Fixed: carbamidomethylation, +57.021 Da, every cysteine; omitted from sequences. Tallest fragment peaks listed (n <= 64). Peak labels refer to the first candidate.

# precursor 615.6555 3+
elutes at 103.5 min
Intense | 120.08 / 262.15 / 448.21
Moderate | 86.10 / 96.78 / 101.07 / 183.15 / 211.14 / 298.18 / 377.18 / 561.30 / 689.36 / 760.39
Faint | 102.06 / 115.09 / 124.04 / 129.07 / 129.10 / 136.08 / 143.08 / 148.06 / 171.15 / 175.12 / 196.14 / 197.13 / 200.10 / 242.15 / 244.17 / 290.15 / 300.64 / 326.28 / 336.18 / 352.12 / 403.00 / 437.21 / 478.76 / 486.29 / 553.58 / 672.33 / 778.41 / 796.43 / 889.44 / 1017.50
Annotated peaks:
  86.10 imm L/I
  101.07 imm Q
  102.06 imm E
  115.09 a_2
  120.08 imm F
  143.08 b_2
  175.12 y_1
  183.15 internal-PL-CO
  200.10 internal-AQ
  211.14 internal-PL
  242.15 internal-LQ
  262.15 y_2
  290.15 b_3
  298.18 internal-PLS
  336.18 y_6-H2O 2+
  377.18 y_3
  448.21 y_4
  561.30 y_5
  672.33 y_6-NH3
  689.36 y_6
  760.39 y_7
  778.41 y_14 2+
  889.44 y_8
  1017.50 y_9
Candidate: AAFPLSLQQEAQIADSR
Confidence: confident, 99%
Modified residues: none
Molecular formula: C80H129N23O27
Calculated mass: 1843.9428 Da
Mass error: +1.0 ppm
Intensity explained: 82%
Bond coverage: 11 of 16
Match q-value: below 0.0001
From protein: Phospho-2-dehydro-3-deoxyheptonate aldolase, Tyr-sensitive (aroF, P00888)
Location: 25-41
Neutral mass: 1843.945 Da
Order taken from the database: P4-Q8

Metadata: The study's record names Escherichia coli and Bacillus subtilis subsp. subtilis 6051-HGW. Benchmark for protein-based stable isotope probing: Escherichia coli and Bacillus subtilis pure cultures were grown to saturation labeling with glucose in which 0 to 10% was replaced by single-carbon labeled 13C2 glucose (eight levels, triplicate cultures). Proteomes were measured to test algorithms estimating 13C content of peptides. The sample: strain: K12; material: cells; medium: M9 minimal medium with glucose; treatment: glucose-2-13C labeling; dose: 0% 13C2 glucose (natural abundance). Enzyme used for proteolysis: trypsin. How were the spectra acquired? On Q Exactive Plus, using HCD.